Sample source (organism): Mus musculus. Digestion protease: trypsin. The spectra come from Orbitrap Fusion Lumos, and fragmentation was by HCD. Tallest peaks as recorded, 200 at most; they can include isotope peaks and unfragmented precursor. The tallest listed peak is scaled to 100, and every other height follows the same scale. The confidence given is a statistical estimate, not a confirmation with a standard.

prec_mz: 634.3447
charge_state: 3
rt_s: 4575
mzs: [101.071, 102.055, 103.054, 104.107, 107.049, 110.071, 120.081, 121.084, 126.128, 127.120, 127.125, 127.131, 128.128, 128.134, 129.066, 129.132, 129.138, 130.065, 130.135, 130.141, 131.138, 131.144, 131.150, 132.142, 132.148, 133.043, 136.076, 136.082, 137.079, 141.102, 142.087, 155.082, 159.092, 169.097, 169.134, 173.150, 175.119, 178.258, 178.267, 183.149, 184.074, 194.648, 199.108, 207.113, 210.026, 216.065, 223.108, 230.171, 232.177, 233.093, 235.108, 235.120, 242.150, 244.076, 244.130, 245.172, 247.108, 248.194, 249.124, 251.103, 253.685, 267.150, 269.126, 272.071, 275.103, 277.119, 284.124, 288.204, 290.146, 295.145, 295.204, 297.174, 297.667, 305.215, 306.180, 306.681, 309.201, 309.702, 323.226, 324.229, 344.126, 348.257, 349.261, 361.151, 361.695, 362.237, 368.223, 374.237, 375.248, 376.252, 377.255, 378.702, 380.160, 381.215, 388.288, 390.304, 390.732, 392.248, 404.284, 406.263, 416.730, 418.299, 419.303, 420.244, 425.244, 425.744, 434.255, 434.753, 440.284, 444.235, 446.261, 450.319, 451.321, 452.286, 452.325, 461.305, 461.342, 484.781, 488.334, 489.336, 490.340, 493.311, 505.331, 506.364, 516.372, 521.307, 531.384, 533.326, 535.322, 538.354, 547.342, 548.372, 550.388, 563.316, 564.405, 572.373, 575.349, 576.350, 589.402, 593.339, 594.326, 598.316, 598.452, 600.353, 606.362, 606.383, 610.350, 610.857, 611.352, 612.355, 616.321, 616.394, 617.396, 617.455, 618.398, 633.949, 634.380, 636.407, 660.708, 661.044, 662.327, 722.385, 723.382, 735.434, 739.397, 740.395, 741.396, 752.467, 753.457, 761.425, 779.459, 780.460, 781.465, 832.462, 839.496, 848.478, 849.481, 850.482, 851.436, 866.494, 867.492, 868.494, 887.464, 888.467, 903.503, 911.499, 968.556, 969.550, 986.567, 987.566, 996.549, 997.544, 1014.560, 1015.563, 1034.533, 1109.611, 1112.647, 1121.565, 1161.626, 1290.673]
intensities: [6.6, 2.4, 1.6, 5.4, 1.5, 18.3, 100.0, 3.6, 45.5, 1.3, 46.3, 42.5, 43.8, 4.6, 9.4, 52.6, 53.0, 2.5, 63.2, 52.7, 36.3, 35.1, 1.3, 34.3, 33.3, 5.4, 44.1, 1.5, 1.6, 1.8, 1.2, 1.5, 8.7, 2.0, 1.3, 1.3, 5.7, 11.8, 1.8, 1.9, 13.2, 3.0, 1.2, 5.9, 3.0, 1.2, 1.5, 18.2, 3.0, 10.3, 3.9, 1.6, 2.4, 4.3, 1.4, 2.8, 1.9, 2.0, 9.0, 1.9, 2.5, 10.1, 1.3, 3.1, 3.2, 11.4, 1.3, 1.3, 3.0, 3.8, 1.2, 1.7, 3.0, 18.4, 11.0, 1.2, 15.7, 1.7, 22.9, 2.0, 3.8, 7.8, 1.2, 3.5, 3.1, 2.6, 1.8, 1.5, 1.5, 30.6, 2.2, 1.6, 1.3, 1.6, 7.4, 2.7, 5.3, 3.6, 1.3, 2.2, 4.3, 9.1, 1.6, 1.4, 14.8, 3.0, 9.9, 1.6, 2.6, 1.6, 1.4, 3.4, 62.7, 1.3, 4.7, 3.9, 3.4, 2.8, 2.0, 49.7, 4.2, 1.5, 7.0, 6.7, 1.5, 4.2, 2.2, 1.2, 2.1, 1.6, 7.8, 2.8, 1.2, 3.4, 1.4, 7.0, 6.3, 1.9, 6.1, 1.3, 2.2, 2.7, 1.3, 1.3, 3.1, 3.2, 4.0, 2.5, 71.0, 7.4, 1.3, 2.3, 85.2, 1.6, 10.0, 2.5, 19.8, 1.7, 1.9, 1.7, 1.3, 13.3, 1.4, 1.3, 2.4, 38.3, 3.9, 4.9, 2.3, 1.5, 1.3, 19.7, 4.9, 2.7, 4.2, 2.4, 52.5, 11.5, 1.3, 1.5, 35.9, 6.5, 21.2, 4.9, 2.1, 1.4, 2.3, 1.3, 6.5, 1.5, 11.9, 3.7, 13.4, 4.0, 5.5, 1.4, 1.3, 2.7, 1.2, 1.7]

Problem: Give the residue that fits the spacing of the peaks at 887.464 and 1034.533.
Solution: Gap of 147.069 observed, consistent with residue mass 147.068 for phenylalanine (F).

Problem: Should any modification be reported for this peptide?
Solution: Yes, this peptide has a TMTpro tag on the N-terminus, carbamidomethylation on C9 and a TMTpro tag on K10.

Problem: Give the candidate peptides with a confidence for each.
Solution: (tmtpro)-ALQYSFFEC(cam)K(tmtpro)
Chance of being right: 0.99
Other contenders: none found

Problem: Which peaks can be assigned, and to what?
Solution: y1 at 451.321; y2 at 611.352; y2(2+) at 306.180; y3 at 740.395; y4 at 887.464; y4(2+) at 444.235; y5 at 1034.533; y6 at 1121.565; b1 at 376.252; b2 at 489.336; b3 at 617.396; b4 at 780.460; b5 at 867.492; b6 at 1014.560; b7 at 1161.626; b8 at 1290.673; y2-18 at 593.339; y2-17 at 594.326; y2-17(2+) at 297.667; y3-18 at 722.385; y3-18(2+) at 361.695; b5-18 at 849.481; b6-18 at 996.549; a1 at 348.257; a2 at 461.342; a3 at 589.402; a4 at 752.467; a5 at 839.496; a6 at 986.567; int SF-28 at 207.113; int YS-28 at 223.108; int YS-18 at 233.093; int SF at 235.108; int LQ at 242.150; int FE-28 at 249.124; int YS at 251.103; int FF-28 at 267.150; int FE at 277.119; int FF at 295.145; immonium Q at 101.071; immonium E at 102.055; immonium F at 120.081; immonium C(cam) at 133.043; immonium Y at 136.076; tag ion at 305.215; reporter at 126.128; reporter at 127.120; reporter at 127.125; reporter at 127.131; reporter at 128.128; reporter at 128.134; reporter at 129.132; reporter at 129.138; reporter at 130.135; reporter at 130.141; reporter at 131.138; reporter at 131.144; reporter at 131.150; reporter at 132.142; reporter at 132.148; immonium F M+1 at 121.084; immonium Y M+1 at 137.079; y2(2+) M+1 at 306.681; a1 M+1 at 349.261; b1 M+1 at 377.255; y1 M+1 at 452.325; b2 M+1 at 490.340; y2 M+1 at 612.355; b3 M+1 at 618.398; y3-18 M+1 at 723.382; y3 M+1 at 741.396; b4 M+1 at 781.465; b5-18 M+1 at 850.482; b5 M+1 at 868.494; y4 M+1 at 888.467; a6 M+1 at 987.566; b6-18 M+1 at 997.544; b6 M+1 at 1015.563

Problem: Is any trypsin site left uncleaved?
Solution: There are none.

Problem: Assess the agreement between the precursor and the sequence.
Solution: Error in ppm: +3.8 (calculated m/z 634.3423).

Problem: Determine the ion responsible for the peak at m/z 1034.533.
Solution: For m/z 1034.533, the assignment is y5: the last 5 residues (FFECK), charge 1+.